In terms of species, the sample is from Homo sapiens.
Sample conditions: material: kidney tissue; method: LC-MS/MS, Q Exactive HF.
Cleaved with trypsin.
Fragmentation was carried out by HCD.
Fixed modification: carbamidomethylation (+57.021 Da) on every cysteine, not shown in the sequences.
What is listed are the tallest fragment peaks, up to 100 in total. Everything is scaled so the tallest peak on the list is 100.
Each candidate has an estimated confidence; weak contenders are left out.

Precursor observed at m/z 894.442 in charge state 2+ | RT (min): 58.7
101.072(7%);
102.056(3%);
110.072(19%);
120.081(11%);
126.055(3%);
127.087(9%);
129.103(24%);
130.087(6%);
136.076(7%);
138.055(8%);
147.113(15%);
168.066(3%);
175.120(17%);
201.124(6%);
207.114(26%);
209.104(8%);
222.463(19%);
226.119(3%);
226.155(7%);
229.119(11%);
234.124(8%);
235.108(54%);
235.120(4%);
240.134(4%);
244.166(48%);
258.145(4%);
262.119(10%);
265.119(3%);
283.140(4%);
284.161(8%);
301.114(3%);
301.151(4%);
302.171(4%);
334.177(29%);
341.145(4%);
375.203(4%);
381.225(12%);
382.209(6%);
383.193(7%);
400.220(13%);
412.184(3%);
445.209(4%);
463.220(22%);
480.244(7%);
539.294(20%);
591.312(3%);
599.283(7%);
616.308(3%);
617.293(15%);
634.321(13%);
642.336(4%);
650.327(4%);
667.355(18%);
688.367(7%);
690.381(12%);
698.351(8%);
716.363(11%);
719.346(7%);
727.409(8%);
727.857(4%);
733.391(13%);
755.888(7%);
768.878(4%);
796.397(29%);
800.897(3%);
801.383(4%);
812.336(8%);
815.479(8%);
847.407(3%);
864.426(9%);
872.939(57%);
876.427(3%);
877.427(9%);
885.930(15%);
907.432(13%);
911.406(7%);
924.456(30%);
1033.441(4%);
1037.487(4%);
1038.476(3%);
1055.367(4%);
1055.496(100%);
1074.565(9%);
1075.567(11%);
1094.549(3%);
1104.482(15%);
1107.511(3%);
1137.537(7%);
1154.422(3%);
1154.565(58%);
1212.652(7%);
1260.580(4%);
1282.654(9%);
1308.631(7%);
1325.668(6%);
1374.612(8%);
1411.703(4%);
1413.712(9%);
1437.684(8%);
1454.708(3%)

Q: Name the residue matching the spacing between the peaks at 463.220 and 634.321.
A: The gap equals 171.101 and corresponds to lysine (K) with carbamylation, which has a residue mass of 171.101.

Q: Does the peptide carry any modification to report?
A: Yes, the peptide has carbamylation on K5.

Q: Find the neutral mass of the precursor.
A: Taking the proton mass 1.00728 off the m/z and then multiplying by 2 gives 1786.869 Da.

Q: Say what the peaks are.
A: 147.113 (y1 +K), 244.166 (y2 +P), 381.225 (y3 +H), 539.294 (y5 +GT), 667.355 (y6 +Q), 796.397 (y7 +E), 924.456 (y8 +Q), 1055.496 (y9 +M), 1154.565 (y10 +V), 1325.668 (y11 +K(carb)), 1454.708 (y12 +E), 727.857 (y12^2+), 235.108 (b2 +SF), 334.177 (b3 +V), 463.220 (b4 +E), 634.321 (b5 +K(carb)), 733.391 (b6 +V), 864.426 (b7 +M), 129.103 (y1-H2O), 130.087 (y1-NH3), 226.155 (y2-H2O), 650.327 (y6-NH3), 907.432 (y8-NH3), 1037.487 (y9-H2O), 1038.476 (y9-NH3), 1137.537 (y10-NH3), 1308.631 (y11-NH3), 1437.684 (y12-NH3), 719.346 (y12-NH3^2+), 768.878 (y13-NH3^2+), 445.209 (b4-H2O), 616.308 (b5-H2O), 617.293 (b5-NH3), 716.363 (b6-NH3), 847.407 (b7-NH3), 207.114 (a2), 885.930 (parent-NH3^2+), 201.124 (int(VE-CO)), 229.119 (int(VE)), 235.120 (int(HP)), 283.140 (int(EK(carb)-H2O)), 301.151 (int(EK(carb))), 382.209 (int(VEK(carb)-H2O)), 400.220 (int(VEK(carb))), 101.072 (immonium Q), 102.056 (immonium E), 110.072 (immonium H), 120.081 (immonium F)

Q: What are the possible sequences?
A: SFVEK(carb)VMQEQGTHPK
Estimated probability: 99%

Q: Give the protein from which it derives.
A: Myosin-9 (MYH9, P35579), residues 541 to 555.

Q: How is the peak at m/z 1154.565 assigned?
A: The ion at m/z 1154.565 is y10, corresponding to the last 10 residues (VMQEQGTHPK), charge 1+.

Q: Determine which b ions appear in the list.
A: b2, b3, b4, b5, b6 and b7.

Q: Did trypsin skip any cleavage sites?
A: None.